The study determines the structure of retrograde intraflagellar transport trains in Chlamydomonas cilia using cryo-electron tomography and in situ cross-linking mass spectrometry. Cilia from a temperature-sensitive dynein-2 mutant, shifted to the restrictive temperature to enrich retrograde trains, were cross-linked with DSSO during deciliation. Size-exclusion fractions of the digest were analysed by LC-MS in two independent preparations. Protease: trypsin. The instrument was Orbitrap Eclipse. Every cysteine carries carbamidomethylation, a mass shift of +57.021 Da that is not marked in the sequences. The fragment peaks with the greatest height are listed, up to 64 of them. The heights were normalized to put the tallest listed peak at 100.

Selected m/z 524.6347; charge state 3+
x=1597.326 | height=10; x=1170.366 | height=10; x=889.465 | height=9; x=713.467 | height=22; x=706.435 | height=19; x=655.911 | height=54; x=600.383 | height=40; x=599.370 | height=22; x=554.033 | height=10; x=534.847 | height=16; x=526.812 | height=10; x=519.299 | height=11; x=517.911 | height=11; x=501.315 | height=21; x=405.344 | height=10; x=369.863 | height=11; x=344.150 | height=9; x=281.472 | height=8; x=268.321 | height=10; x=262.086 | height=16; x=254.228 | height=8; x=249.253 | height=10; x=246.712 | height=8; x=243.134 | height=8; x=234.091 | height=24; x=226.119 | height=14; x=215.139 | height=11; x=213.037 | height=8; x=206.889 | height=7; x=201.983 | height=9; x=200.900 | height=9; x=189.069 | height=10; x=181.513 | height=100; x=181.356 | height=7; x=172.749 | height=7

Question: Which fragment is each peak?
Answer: y4+ (501.315), y5+ +V (600.383), y6+ +I (713.467), y9++ +LNK (534.847), y10++ +E (599.370), y11++ +L (655.911), y12++ +T (706.435), b2+ +CT (262.086), a2+ (234.091), internal TL (215.139), internal LE (243.134)

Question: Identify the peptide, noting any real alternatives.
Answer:
* CTLELNKIVNLVR 99%

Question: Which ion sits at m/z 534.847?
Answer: m/z: 534.847 | Ion: y9++ | Description: the last 9 residues (LNKIVNLVR), charge 2+